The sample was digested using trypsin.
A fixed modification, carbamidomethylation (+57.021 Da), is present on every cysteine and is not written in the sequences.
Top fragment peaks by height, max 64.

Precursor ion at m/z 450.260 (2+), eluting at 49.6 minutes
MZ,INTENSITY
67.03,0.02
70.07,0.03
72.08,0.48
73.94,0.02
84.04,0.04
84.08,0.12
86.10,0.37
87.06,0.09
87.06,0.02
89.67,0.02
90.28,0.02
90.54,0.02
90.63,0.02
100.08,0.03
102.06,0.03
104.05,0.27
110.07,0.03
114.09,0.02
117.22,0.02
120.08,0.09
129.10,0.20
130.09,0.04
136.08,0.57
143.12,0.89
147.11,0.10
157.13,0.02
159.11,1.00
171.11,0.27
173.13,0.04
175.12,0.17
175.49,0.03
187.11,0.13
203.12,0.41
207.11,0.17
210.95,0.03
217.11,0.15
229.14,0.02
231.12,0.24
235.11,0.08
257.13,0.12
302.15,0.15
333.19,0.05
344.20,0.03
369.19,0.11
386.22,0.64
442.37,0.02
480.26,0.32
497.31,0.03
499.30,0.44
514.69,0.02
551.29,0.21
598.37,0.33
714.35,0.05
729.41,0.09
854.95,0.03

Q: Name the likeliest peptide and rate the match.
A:
- AVMVIPNR	0.99

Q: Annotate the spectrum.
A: 70.07 is imm. P, 72.08 is imm. V, 86.10 is imm. L/I, 87.06 is imm. N, 104.05 is imm. M, 143.12 is a2, 171.11 is b2, 175.12 is y1, 203.12 is internal VM-CO, 231.12 is internal VM, 302.15 is b3, 344.20 is internal MVI, 369.19 is y3-NH3, 386.22 is y3, 499.30 is y4, 598.37 is y5, 729.41 is y6

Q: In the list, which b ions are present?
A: b2 and b3.